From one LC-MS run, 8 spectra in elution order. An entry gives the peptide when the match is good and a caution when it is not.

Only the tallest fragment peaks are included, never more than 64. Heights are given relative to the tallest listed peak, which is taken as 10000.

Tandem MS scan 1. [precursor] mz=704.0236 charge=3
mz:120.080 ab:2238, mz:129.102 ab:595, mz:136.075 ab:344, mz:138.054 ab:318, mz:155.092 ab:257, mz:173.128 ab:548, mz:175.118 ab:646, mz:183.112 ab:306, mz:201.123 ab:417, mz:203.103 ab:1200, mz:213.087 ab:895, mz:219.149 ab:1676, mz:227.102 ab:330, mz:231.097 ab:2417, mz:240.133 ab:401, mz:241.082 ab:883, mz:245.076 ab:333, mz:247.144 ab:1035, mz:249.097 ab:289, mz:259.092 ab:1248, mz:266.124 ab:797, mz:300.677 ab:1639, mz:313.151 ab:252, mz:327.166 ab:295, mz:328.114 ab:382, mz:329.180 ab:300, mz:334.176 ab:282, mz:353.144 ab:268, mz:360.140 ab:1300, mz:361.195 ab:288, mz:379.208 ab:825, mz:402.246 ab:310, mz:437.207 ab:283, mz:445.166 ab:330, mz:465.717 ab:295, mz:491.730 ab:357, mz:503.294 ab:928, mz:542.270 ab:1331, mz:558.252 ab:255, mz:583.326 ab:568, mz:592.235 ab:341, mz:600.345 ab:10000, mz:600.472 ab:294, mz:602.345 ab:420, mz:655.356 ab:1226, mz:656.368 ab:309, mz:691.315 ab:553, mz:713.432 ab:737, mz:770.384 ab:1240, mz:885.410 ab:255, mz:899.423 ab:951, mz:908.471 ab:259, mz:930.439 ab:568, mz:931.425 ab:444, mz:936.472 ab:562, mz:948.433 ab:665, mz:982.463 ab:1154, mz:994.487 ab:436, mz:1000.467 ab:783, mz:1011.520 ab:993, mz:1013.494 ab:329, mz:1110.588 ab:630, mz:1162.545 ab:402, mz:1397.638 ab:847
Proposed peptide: HQLYIDETVNSN[Ammonia-loss]IPTNLR
Confidence in the match: very low
Next best: HQLYIDETVN[Ammonia-loss]SNIPTNLR - very low
Ion assignments (top candidate):
136.075  Imm-Y
173.128  internal-TV-28
175.118  y1
183.112  internal-TV-18
201.123  internal-TV
203.103  internal-ET-28
213.087  internal-ET-18
231.097  internal-ET
245.076  internal-DE
249.097  b2-17
266.124  b2
300.677  y5^2
313.151  internal-PTN
329.180  internal-TNL
361.195  b3-18
379.208  b3
402.246  y3
491.730  b8-18^2
503.294  y4
542.270  b4
600.345  y5
655.356  b5
713.432  y6
770.384  b6
899.423  b7
982.463  b8-18
994.487  y9-17
1000.467  b8
1011.520  y9
1110.588  y10
1397.638  b12

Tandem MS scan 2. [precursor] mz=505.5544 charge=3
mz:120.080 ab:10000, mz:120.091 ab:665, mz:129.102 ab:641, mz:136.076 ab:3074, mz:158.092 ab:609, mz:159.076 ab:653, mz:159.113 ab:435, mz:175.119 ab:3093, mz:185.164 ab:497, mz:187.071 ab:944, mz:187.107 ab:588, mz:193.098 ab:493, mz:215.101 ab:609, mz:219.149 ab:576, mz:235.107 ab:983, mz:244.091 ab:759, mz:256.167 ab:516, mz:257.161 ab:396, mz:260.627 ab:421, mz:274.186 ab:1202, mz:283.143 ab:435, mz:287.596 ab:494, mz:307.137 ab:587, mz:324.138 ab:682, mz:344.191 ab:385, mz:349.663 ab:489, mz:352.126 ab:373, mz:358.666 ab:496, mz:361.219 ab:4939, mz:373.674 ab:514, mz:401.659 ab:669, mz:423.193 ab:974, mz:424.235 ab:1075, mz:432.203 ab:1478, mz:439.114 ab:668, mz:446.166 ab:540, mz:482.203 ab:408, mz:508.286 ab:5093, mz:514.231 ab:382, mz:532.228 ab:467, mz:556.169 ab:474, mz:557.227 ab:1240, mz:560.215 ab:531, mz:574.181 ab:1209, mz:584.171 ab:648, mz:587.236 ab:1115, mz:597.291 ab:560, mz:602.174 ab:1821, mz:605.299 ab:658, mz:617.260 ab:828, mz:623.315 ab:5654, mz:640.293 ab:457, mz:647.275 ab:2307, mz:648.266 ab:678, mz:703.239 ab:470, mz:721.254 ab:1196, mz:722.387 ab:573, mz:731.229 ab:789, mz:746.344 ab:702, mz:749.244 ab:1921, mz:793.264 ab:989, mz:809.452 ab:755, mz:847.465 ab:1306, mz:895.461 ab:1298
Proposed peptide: GGEGTGYFVDFSVR plus an aluminium ion in place of three protons (+23.958 Da), site not determined
Confidence in the match: high
Source protein: Histidine-rich glycoprotein (HRG, P04196)
Location: 188-201
Ion assignments:
120.080  Imm-F
136.076  Imm-Y
158.092  y1-17
159.076  internal-GT
159.113  internal-SV-28
175.119  y1
187.071  internal-GE
187.107  internal-SV
235.107  internal-FS
244.091  b3
257.161  y2-17
274.186  y2
324.138  y5^2
344.191  y3-17
361.219  y3
373.674  y6^2
508.286  y4
647.275  y5
746.344  y6

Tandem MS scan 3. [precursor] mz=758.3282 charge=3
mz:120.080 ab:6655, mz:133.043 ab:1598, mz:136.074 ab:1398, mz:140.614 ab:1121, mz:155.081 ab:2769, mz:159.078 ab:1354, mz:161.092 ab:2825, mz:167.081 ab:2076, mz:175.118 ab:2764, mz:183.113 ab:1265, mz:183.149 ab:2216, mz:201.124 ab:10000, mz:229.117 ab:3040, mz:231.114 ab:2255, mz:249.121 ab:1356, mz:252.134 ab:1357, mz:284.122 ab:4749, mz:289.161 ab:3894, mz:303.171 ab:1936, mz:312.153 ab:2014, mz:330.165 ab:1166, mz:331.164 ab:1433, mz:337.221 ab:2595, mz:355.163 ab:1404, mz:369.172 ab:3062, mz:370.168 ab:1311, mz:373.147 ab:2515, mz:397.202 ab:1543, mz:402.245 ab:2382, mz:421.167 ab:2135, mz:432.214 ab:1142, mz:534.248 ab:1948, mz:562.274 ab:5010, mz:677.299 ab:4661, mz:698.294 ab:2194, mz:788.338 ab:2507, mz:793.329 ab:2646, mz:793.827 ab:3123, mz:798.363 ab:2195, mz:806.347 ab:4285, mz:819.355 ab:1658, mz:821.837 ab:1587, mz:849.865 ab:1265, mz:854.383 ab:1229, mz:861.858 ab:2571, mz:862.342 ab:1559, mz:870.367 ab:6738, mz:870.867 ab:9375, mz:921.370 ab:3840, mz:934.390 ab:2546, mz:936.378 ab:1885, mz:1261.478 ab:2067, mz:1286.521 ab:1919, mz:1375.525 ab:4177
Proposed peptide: DLTGFPGPLNDQDN[Ammonia-loss]EDC[Carbamidomethyl]INR
Confidence in the match: low
Next best: DLTGFPGPLNDQ[Ammonia-loss]DNEDC[Carbamidomethyl]INR - very low; DLTGFPGPLN[Ammonia-loss]DQDNEDC[Carbamidomethyl]INR - very low
Ion assignments (top candidate):
120.080  Imm-F
133.043  Imm-C(cam)
155.081  internal-PG
159.078  internal-TG
175.118  y1
201.124  a2
229.117  b2
252.134  internal-PGP
289.161  y2
312.153  b3-18
330.165  b3
369.172  b4-18
402.245  y3
534.248  b5
562.274  y4
677.299  y5
788.338  y6-18
793.329  y13^2
793.827  y13^2 isotope
806.347  y6
821.837  y14^2
861.858  y15-17^2
870.367  y15^2
870.867  y15^2 isotope
1261.478  y10
1375.525  y11

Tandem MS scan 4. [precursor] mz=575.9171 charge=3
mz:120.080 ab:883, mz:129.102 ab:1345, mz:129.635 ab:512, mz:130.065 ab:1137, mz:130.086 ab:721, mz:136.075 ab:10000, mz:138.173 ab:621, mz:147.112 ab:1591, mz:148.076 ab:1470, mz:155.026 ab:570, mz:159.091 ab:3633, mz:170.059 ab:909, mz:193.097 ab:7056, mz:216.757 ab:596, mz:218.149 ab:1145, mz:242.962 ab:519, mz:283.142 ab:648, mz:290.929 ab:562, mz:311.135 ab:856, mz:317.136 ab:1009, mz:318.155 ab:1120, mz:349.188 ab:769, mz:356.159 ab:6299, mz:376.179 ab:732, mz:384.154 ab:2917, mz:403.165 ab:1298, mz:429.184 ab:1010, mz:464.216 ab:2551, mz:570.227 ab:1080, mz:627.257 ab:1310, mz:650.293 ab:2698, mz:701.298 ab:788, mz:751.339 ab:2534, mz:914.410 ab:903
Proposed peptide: [Carbamidomethyl]-YYWGGQYTWDMAK
Confidence in the match: moderate
Ion assignments:
129.102  y1-18
130.086  y1-17
136.075  Imm-Y
147.112  y1
159.091  Imm-W
193.097  a1
218.149  y2
317.136  y5-17^2
349.188  y3
356.159  a2
376.179  y6^2
384.154  b2
429.184  internal-WGGQ
464.216  y4
570.227  b3
627.257  b4
650.293  y5
751.339  y6
914.410  y7

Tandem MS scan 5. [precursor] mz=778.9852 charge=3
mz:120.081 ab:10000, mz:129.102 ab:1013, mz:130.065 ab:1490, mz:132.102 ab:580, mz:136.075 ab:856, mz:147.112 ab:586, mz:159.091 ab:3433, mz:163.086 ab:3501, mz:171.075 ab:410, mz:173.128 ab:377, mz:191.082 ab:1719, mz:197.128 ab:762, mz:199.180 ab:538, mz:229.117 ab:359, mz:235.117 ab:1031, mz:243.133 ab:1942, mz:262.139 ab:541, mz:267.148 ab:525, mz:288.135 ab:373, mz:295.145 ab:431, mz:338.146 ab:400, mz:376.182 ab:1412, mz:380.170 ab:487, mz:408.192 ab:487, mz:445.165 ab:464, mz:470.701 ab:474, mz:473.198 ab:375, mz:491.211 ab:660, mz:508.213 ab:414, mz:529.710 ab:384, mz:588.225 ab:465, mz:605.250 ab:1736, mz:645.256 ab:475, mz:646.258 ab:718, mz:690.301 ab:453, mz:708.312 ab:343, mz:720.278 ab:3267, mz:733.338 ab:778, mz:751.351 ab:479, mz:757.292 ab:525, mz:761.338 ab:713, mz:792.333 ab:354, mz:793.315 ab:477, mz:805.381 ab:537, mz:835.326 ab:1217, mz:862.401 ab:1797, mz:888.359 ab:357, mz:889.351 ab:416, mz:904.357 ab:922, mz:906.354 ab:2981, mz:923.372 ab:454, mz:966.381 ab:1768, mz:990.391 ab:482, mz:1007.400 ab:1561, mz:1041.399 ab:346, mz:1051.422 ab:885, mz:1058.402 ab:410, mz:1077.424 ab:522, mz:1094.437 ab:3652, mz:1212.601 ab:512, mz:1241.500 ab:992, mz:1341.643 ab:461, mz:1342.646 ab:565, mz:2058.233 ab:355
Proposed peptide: FFT[Formyl]SH[Oxidation]NGMQFSTWDNDNDK
Confidence in the match: low
Next best: FFTS[Formyl]HNGM[Oxidation]QFSTWDNDNDK - very low; FFT[Formyl]SHNGM[Oxidation]QFSTWDNDNDK - very low
Source protein: Fibrinogen gamma chain (FGG, P02679)
Location: 329-347
Ion assignments (top candidate):
120.081  Imm-F
129.102  y1-18
147.112  y1
159.091  Imm-W
262.139  y2
267.148  a2
288.135  internal-TW
295.145  b2
376.182  y3
445.165  y7-17^2
473.198  y4-18
491.211  y4
588.225  y5-17
605.250  y5
646.258  b5-18
720.278  y6
835.326  b7
888.359  y7-18
904.357  y15-17^2
906.354  y7
966.381  b8
990.391  y8-17
1007.400  y8
1077.424  b9-17
1094.437  b9
1241.500  b10

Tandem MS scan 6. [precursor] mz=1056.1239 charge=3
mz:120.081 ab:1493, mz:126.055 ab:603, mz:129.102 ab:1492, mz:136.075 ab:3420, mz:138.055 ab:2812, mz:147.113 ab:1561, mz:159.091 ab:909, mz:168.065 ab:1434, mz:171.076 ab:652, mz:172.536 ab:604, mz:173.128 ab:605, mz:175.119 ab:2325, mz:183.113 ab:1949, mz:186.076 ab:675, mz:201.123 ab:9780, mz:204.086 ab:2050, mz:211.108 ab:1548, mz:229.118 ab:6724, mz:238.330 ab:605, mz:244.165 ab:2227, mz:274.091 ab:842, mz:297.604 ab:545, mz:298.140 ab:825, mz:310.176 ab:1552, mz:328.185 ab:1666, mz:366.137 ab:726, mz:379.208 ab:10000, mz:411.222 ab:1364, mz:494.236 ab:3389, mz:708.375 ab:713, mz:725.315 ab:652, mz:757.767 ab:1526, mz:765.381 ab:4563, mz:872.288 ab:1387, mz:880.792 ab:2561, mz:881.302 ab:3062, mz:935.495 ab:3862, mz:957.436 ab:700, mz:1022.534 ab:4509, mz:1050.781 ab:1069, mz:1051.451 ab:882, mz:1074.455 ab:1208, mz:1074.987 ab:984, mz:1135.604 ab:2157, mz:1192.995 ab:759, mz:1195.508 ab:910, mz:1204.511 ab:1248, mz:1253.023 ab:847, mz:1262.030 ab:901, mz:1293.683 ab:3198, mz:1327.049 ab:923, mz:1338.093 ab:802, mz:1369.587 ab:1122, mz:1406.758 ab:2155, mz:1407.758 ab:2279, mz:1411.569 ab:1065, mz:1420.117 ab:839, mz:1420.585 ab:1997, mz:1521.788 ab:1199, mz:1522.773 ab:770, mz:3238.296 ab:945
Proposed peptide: EVVTSEDGSDC[Carbamidomethyl]PEAMDLGTLSGIGTLDGFR plus a calcium ion in place of two protons (+37.947 Da), site not determined
Confidence in the match: high
Source protein: Fibrinogen alpha chain (FGA, P02671)
Location: 481-510
Ion assignments:
120.081  Imm-F
175.119  y1
201.123  a2
211.108  b2-18
229.118  b2
310.176  b3-18
328.185  b3
379.208  y3
411.222  b4-18
494.236  y4
708.375  y6
765.381  y7
935.495  y9
1022.534  y10
1074.455  y20^2
1135.604  y11
1195.508  y23-17^2
1253.023  y24-17^2
1293.683  y13
1369.587  y26^2
1406.758  y14
1407.758  y14 isotope
1411.569  y27-17^2
1420.117  y27^2
1521.788  y15

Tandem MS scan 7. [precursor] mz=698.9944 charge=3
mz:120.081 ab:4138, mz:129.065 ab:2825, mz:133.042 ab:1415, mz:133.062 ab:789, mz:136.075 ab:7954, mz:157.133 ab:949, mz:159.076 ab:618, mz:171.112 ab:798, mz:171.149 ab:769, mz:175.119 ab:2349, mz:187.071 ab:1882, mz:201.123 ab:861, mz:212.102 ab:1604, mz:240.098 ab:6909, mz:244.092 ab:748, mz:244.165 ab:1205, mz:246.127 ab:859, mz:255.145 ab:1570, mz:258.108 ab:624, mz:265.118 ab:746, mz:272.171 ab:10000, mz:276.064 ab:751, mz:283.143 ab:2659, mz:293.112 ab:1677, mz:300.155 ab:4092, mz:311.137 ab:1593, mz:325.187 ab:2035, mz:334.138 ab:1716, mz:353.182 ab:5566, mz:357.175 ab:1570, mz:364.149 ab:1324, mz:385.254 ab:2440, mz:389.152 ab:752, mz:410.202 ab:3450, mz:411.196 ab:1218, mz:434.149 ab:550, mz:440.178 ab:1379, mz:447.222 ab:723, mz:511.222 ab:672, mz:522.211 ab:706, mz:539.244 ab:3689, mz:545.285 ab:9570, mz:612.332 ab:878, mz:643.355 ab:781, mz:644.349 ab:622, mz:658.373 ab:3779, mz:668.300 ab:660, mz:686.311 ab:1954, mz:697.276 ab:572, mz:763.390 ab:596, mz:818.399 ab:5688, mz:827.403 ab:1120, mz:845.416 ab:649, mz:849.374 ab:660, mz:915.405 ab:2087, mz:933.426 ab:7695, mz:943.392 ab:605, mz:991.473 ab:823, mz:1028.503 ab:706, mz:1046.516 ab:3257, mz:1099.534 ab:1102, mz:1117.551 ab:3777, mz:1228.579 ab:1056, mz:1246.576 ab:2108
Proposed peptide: [Glu->pyro-Glu]-EQLGEFYEALDC[Carbamidomethyl]LC[Carbamidomethyl]IPR
Confidence in the match: moderate
Ion assignments:
120.081  Imm-F
133.042  Imm-C(cam)
136.075  Imm-Y
159.076  internal-GE-28
171.112  internal-LG
175.119  y1
187.071  internal-GE
212.102  a2
240.098  b2
255.145  y2-17
265.118  internal-YE-28
272.171  y2
276.064  internal-DC[Carbamidomethyl]
283.143  internal-FY-28
293.112  internal-YE
300.155  internal-LGE
311.137  internal-FY
325.187  a3
334.138  internal-GEF
353.182  b3
364.149  internal-YEA
385.254  y3
410.202  b4
434.149  internal-C[Carbamidomethyl]LC[Carbamidomethyl]
440.178  internal-EFY
447.222  internal-LGEF
539.244  b5
545.285  y4
658.373  y5
668.300  b6-18
686.311  b6
818.399  y6
849.374  b7
915.405  y7-18
933.426  y7
1028.503  y8-18
1046.516  y8
1099.534  y9-18
1117.551  y9
1228.579  y10-18
1246.576  y10

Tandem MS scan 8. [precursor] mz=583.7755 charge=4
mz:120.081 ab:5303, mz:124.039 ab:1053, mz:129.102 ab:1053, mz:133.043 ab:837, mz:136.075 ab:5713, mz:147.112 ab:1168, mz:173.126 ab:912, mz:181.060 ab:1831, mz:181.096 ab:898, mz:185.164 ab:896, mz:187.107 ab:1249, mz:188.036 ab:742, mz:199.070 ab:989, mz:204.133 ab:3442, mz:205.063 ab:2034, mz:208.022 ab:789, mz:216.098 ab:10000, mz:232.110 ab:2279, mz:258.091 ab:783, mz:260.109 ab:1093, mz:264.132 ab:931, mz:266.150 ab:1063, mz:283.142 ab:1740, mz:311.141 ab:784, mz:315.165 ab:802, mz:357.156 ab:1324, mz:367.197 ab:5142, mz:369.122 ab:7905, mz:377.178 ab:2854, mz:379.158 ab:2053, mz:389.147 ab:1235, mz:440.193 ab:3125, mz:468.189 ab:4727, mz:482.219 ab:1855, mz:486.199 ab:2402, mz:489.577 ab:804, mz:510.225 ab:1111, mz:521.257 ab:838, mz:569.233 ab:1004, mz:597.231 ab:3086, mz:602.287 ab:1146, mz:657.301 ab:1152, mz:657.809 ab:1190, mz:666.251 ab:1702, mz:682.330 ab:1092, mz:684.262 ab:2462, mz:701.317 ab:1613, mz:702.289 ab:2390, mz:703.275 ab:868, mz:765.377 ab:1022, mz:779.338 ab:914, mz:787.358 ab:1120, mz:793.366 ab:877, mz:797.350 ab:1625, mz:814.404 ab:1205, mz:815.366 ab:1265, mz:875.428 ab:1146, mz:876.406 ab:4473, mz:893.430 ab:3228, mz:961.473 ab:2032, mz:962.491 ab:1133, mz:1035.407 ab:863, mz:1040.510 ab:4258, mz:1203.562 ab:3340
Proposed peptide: EPC[Carbamidomethyl]VESLVSQYFQT[Dehydrated]VTDYGK
Confidence in the match: moderate
Next best: EPC[Carbamidomethyl]VESLVSQYFQTVT[Dehydrated]DYGK - very low
Source protein: Apolipoprotein A-II (APOA2, P02652)
Location: 27-46
Ion assignments (top candidate):
120.081  Imm-F
129.102  y1-18
133.043  Imm-C(cam)
136.075  Imm-Y
147.112  y1
187.107  y2-17
204.133  y2
216.098  internal-SQ
258.091  internal-PC[Carbamidomethyl]
283.142  internal-YF-28
311.141  internal-YF
315.165  internal-VSQ
357.156  internal-PC[Carbamidomethyl]V
367.197  y3
369.122  b3-18
379.158  internal-SQY
389.147  internal-C[Carbamidomethyl]VE
468.189  b4-18
482.219  y4
486.199  b4
597.231  b5-18
602.287  y10^2
657.301  y11-18^2
657.809  y11-17^2
682.330  y6
684.262  b6-18
701.317  y12-17^2
702.289  b6
765.377  y7
787.358  a7
797.350  b7-18
815.366  b7
875.428  y8-18
876.406  y8-17
893.430  y8
1040.510  y9
1203.562  y10

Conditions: Species of origin: Homo sapiens. Experimental condition: material: L-PRF conditioned medium; extract: conditioned medium, 3 kDa ultrafiltration. The protease here was trypsin. The mass spectrometer used was LTQ Orbitrap Elite, with HCD as the fragmentation method.